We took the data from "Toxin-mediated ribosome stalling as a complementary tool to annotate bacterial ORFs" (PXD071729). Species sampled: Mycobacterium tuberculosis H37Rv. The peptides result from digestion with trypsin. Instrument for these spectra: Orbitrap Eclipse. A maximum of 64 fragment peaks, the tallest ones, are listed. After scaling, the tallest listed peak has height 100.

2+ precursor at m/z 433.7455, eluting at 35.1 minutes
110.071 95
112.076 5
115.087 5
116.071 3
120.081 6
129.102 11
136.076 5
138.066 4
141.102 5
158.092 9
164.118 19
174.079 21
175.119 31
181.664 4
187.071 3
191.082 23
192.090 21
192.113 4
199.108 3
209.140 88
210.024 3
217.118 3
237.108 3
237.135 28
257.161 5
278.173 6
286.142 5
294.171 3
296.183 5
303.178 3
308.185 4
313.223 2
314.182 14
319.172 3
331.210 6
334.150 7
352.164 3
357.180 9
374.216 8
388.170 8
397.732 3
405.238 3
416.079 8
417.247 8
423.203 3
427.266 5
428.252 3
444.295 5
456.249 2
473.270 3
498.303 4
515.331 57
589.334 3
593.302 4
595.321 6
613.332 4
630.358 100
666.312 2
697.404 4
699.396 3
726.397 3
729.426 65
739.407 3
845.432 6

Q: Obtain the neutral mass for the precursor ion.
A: Mass (neutral) 865.476 Da, computed as (m/z − 1.00728) × 2.

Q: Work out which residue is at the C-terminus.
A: Residue: arginine (R).

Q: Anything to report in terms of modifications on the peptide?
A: No, none.

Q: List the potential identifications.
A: HVDALGVR (prob. 99%)

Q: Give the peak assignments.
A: Imm-H (110.07) | y1-17 (158.09) | y1 (175.12) | int DA (187.07) | a2 (209.14) | b2 (237.14) | y2-17 (257.16) | int VDA (286.14) | y3-17 (314.18) | y3 (331.21) | b3-18 (334.15) | b3 (352.16) | int DALG (357.18) | b4 (423.20) | y4-17 (427.27) | y4 (444.30) | y5-17 (498.30) | y5 (515.33) | b6 (593.30) | y6-17 (613.33) | y6 (630.36) | y7 (729.43)